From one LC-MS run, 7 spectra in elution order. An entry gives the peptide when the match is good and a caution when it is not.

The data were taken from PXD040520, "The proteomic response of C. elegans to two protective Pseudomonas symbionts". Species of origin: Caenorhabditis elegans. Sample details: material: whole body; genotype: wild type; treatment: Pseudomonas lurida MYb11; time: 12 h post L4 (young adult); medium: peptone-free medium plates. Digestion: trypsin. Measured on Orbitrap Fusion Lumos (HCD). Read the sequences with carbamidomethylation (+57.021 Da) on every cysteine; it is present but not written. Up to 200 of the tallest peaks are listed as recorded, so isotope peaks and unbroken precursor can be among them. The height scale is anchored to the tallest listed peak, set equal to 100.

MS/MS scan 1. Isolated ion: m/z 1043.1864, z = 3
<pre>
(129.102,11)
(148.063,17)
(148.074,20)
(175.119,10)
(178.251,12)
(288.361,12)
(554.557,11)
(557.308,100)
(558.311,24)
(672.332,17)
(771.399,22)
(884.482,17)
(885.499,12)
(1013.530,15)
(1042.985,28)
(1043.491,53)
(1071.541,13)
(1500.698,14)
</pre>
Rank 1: IQKPTM[Oxidation]NIEPVVTSAGDEWEIVDPIGDR isolated at M+2
Conf.: 0.80
Runners-up: IQKP[Oxidation]TMNIEPVVTSAGDEWEIVDPIGDR isolated at M+2 (0.05)
Labelled peaks under the best match: 175.119 = y1; 557.308 = y5; 672.332 = y6; 771.399 = y7; 884.482 = y8; 1013.530 = y9; 1500.698 = y13; 1071.541 = b9; 558.311 = y5 isotope

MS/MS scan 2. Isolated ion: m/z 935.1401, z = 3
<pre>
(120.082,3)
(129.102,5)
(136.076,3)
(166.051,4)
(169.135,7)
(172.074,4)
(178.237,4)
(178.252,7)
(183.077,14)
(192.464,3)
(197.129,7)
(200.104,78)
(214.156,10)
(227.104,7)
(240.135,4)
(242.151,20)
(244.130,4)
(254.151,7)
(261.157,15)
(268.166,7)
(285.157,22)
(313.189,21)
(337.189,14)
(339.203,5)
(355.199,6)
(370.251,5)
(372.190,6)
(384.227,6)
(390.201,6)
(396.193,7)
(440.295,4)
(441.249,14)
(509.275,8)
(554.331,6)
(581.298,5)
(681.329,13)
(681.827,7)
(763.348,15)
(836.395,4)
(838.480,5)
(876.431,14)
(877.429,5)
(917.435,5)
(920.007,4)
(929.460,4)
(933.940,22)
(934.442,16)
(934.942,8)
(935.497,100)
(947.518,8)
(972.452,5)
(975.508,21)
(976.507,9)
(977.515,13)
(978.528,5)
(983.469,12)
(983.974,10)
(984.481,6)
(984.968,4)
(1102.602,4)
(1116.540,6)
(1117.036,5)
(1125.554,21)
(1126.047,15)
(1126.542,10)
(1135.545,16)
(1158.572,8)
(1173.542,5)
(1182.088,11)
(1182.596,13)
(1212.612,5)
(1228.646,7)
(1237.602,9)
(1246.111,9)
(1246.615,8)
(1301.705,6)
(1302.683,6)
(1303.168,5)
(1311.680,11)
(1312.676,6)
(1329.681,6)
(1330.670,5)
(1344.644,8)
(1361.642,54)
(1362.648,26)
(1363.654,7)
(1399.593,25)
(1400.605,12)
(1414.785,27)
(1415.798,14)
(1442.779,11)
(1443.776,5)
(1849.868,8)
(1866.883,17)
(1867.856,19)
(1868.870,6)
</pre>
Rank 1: unassigned

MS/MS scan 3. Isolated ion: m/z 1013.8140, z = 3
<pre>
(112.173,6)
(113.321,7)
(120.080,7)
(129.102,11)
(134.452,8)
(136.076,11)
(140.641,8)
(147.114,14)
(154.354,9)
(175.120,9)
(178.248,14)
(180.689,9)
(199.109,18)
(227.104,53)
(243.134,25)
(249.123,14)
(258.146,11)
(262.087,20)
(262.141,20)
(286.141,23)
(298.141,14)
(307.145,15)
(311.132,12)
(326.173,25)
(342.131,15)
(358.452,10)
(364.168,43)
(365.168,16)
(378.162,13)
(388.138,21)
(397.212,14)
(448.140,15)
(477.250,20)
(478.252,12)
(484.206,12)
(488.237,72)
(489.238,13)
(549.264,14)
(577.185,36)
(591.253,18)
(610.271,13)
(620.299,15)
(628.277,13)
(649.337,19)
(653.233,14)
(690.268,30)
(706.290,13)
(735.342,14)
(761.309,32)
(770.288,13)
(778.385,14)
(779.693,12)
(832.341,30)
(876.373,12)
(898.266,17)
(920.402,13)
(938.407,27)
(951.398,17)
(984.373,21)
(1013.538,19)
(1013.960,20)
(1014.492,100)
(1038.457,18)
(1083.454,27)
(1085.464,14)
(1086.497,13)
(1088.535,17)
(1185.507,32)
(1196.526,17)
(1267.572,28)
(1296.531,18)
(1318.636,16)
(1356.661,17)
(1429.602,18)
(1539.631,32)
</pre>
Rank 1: IEVSVLM[Oxidation]GANLAPEVANDNFCEATIGCK isolated at M+1
Conf.: 0.85
Runners-up: none of these (0.15)
Modified residues: oxidation on M7
Share of listed intensity explained: 24%
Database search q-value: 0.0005
Order not fixed by the main ion series: I1-E2, V3-N19, A23-T24
Labelled peaks: 147.114 = y1; 307.145 = y2; 364.168 = y3; 477.250 = y4; 649.337 = y6; 778.385 = y7; 938.407 = y8; 1085.464 = y9; 243.134 = b2; 129.102 = y1-H2O; 920.402 = y8-H2O; 591.253 = y10-H2O 2+; 1296.531 = y11-H2O; 706.290 = y12-NH3 2+; 298.141 = internal APE; 326.173 = internal PEV; 397.212 = internal APEV; 120.080 = immonium F; 365.168 = y3 isotope; 478.252 = y4 isotope

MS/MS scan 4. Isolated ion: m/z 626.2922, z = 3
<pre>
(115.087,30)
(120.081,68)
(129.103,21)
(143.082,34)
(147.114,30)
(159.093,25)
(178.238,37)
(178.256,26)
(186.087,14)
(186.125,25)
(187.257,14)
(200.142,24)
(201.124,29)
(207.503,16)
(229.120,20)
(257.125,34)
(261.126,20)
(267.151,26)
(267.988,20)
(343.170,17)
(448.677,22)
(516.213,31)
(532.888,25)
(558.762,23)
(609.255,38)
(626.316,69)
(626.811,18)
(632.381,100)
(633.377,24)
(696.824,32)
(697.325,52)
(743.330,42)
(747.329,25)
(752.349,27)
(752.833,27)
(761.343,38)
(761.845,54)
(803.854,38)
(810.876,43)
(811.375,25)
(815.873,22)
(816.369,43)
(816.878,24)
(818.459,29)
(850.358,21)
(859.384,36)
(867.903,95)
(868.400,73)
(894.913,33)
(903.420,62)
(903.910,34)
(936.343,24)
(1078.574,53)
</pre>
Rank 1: AANVEFEPYWPGLFAK, carrying a calcium ion in place of two protons (+37.947 Da) at an undetermined site
Conf.: 0.90
Runners-up: none
Labelled peaks: 147.114 = y1; 632.381 = y6; 818.459 = y7; 1078.574 = y9; 696.824 = y11 2+; 761.343 = y12 2+; 810.876 = y13 2+; 867.903 = y14 2+; 903.420 = y15 2+; 143.082 = b2; 257.125 = b3; 129.103 = y1-H2O; 200.142 = y2-H2O; 201.124 = y2-NH3; 752.833 = y12-NH3 2+; 859.384 = y14-NH3 2+; 894.913 = y15-NH3 2+; 115.087 = a2; 186.087 = internal AN; 229.120 = internal VE; 261.126 = internal PY; 120.081 = immonium F; 159.093 = immonium W; 697.325 = y11 2+ isotope; 761.845 = y12 2+ isotope; 811.375 = y13 2+ isotope; 868.400 = y14 2+ isotope

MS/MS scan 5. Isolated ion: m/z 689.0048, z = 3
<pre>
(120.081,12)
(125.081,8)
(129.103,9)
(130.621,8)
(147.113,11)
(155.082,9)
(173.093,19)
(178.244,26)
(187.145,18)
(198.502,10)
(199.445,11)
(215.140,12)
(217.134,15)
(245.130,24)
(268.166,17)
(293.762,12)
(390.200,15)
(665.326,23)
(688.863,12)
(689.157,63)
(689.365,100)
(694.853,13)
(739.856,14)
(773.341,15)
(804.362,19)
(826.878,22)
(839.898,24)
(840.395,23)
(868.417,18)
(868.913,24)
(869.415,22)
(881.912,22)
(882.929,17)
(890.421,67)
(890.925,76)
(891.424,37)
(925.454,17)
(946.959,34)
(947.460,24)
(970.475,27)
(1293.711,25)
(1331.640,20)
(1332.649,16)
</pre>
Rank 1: no reliable match

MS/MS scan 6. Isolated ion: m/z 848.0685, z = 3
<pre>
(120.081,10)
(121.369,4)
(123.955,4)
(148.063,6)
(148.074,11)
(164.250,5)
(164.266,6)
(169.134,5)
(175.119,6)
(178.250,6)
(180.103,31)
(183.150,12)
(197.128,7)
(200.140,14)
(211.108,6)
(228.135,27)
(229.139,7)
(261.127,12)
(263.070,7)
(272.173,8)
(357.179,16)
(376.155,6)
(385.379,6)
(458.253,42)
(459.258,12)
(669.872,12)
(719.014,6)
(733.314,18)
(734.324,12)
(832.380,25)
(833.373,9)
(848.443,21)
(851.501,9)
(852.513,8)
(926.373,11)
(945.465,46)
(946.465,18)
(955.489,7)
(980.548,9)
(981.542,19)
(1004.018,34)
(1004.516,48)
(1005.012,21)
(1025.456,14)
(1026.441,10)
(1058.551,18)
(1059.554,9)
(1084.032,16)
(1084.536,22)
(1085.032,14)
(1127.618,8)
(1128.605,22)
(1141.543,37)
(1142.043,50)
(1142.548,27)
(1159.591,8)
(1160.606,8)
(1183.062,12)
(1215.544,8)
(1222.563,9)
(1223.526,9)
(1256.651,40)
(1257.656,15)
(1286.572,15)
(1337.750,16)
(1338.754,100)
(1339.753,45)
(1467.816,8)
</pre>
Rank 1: no reliable match

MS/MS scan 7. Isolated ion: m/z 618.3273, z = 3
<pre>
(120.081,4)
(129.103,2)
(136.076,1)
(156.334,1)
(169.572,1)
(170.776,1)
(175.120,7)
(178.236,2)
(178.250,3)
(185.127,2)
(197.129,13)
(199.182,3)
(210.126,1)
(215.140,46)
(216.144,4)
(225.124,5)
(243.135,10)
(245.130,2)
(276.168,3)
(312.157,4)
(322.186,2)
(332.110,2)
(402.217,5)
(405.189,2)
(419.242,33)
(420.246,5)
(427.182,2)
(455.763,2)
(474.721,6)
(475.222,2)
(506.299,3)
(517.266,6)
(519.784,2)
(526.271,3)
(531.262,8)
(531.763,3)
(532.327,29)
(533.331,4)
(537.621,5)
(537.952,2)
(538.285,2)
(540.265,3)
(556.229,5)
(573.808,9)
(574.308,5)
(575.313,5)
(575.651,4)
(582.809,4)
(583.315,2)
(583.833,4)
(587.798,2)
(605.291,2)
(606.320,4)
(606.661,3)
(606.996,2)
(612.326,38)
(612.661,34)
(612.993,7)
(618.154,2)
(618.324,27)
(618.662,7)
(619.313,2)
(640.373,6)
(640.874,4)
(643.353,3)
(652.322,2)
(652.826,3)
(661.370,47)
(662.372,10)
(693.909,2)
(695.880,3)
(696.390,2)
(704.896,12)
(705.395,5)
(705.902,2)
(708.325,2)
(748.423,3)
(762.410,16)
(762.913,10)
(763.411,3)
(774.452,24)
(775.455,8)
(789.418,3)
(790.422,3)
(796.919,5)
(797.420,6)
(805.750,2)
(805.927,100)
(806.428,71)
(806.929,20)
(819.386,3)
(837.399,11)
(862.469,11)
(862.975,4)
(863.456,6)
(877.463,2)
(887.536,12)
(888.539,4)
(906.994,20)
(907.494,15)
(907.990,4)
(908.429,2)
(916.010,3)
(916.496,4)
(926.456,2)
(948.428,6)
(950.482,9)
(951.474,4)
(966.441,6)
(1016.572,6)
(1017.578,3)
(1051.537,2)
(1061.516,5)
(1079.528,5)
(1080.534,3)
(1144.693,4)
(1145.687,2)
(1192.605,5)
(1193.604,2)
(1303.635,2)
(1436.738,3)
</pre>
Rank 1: ELSDELKELLELPFR + a sodium ion in place of a proton (+21.982 Da) (site open)
Conf.: 0.90
Runners-up: none
Labelled peaks: 175.120 = y1; 322.186 = y2; 419.242 = y3; 210.126 = y3 2+; 532.327 = y4; 661.370 = y5; 774.452 = y6; 887.536 = y7; 519.784 = y8 2+; 583.833 = y9 2+; 640.373 = y10 2+; 704.896 = y11 2+; 762.410 = y12 2+; 805.927 = y13 2+; 537.621 = y13 3+; 862.469 = y14 2+; 575.313 = y14 3+; 243.135 = b2; 966.441 = b8; 1079.528 = b9; 540.265 = b9 2+; 1192.605 = b10; 402.217 = y3-NH3; 643.353 = y5-H2O; 696.390 = y11-NH3 2+; 796.919 = y13-H2O 2+; 225.124 = b2-H2O; 312.157 = b3-H2O; 427.182 = b4-H2O; 556.229 = b5-H2O; 948.428 = b8-H2O; 474.721 = b8-H2O 2+; 1061.516 = b9-H2O; 531.262 = b9-H2O 2+; 587.798 = b10-H2O 2+; 1303.635 = b11-H2O; 652.322 = b11-H2O 2+; 215.140 = a2; 1051.537 = a9; 612.326 = p-H2O 3+; 245.130 = internal PF; 332.110 = internal SDE; 506.299 = internal LKE[Cation:Na]L; 120.081 = immonium F; 216.144 = a2 isotope; 420.246 = y3 isotope; 475.222 = b8-H2O 2+ isotope; 531.763 = b9-H2O 2+ isotope; 533.331 = y4 isotope; 537.952 = y13 3+ isotope; 538.285 = y13 3+ 2nd isotope; 575.651 = y14 3+ isotope; 612.661 = p-H2O 3+ isotope; 612.993 = p-H2O 3+ 2nd isotope; 640.874 = y10 2+ isotope; 652.826 = b11-H2O 2+ isotope; 662.372 = y5 isotope; 705.395 = y11 2+ isotope; 705.902 = y11 2+ 2nd isotope; 762.913 = y12 2+ isotope; 763.411 = y12 2+ 2nd isotope; 775.455 = y6 isotope; 797.420 = y13-H2O 2+ isotope; 806.428 = y13 2+ isotope; 806.929 = y13 2+ 2nd isotope; 862.975 = y14 2+ isotope; 888.539 = y7 isotope; 1080.534 = b9 isotope; 1193.604 = b10 isotope